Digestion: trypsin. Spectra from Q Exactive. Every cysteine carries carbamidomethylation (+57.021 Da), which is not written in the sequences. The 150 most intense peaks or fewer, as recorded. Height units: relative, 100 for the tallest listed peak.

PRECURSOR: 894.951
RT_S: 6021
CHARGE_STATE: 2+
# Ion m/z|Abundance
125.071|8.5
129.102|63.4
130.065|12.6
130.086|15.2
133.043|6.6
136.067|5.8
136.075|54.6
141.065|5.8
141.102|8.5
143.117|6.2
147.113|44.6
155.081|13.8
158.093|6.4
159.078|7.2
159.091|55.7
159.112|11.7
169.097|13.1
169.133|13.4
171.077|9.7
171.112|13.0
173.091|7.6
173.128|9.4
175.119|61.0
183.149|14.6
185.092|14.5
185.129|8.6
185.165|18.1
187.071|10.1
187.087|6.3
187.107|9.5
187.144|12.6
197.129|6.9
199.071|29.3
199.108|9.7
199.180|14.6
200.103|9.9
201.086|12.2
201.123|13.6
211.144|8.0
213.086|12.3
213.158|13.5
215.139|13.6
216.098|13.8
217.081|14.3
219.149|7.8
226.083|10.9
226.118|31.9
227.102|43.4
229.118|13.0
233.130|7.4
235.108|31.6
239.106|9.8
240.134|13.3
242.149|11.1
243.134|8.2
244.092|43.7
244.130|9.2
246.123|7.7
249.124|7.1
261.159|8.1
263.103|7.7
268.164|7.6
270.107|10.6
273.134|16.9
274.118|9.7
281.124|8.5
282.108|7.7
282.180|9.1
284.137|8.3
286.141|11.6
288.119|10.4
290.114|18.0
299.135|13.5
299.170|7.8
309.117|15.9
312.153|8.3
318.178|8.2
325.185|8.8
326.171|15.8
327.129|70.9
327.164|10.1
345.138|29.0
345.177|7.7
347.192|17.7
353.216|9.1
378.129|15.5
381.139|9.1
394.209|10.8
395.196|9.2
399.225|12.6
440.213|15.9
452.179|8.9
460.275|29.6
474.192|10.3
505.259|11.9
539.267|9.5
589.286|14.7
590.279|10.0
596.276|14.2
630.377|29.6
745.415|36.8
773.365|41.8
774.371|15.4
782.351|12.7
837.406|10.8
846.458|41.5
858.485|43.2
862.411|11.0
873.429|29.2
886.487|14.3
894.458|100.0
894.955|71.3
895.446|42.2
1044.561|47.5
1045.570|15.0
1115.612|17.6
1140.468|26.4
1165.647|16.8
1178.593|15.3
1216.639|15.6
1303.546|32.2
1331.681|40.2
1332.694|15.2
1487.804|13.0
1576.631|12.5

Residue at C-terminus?
It is lysine (K).

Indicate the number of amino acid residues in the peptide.
Peptide length = 16 residues.

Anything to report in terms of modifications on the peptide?
No.

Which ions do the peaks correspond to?
mz,ion
129.10,y(1)-H2O
130.09,y(1)-NH3
147.11,y(1)
159.09,immonium W
216.10,a(2)
226.08,b(2)-H2O
244.09,b(2)
270.11,internal DTA-H2O
286.14,internal LDG
288.12,internal DTA
327.13,b(3)-H2O
345.14,b(3)
347.19,y(3)
399.23,internal LDGI
440.21,b(4)-H2O
460.28,y(4)
630.38,y(6)
745.42,y(7)
858.49,y(8)
894.96,p 2+
1044.56,y(9)
1045.57,y(9) 13C
1115.61,y(10)
1216.64,y(11)
1331.68,y(12)
1332.69,y(12) 13C

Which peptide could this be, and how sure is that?
ENTIDTAWLDGIIAEK
Estimated confidence: 0.99
Next best: none

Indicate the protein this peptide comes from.
Acetyl-CoA carboxylase (PANT1444_LOCUS14218, A0A7S0HNJ0), residues 598 to 613 (shared; other genes: 1).

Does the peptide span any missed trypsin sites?
There are none.